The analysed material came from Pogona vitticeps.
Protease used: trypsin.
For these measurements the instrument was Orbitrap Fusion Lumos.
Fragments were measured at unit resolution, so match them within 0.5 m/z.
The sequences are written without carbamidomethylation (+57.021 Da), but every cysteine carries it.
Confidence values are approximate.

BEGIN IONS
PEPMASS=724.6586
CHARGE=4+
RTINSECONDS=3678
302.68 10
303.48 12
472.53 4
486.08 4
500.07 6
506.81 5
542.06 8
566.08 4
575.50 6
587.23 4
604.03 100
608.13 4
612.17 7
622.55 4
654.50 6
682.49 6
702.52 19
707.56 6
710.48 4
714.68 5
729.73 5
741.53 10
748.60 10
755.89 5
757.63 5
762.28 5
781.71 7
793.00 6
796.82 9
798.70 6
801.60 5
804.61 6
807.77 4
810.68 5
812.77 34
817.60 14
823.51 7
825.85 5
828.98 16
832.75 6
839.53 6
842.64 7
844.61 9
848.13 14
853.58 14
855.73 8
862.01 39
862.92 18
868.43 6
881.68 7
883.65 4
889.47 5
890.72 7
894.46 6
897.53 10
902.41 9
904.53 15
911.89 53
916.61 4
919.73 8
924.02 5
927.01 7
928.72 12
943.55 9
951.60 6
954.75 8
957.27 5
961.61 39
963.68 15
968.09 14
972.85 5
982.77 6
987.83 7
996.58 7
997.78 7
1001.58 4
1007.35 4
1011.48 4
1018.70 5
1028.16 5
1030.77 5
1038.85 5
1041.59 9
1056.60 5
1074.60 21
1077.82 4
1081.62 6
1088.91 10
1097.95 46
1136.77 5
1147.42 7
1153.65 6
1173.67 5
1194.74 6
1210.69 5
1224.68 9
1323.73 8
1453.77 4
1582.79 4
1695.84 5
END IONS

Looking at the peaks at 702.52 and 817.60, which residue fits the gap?
Measured gap 115.08 versus residue mass 115.03: a match to aspartate (D).

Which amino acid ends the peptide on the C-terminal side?
Residue: arginine (R).

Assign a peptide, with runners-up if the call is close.
LSKAVLETQAGQLRQVVLGSDVPTMVR 99%

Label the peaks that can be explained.
911.89 [b17 2+]; 1097.95 [b21 2+]; 862.01 [b16 2+]; 961.61 [y9]; 812.77 [b15 2+]; 1074.60 [y10]; 702.52 [y6]; 904.53 [y8]; 963.68 [y18 2+]; 817.60 [y7]; 968.09 [b18 2+]; 1088.91 [b21-H2O 2+]; 748.60 [b14 2+]; 741.53 [b7]; 1041.59 [b10]; 943.55 [y9-H2O]; 542.06 [b15 3+]; 842.64 [b8]; 1147.42 [b22 2+]; 1056.60 [y10-H2O]; 1173.67 [y11]

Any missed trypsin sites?
missed=2; after K3 and R14.

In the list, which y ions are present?
y6, y7, y8, y9, y10, y11 and y18.

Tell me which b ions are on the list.
b7, b8, b10, b14, b15, b16, b17, b18, b21 and b22.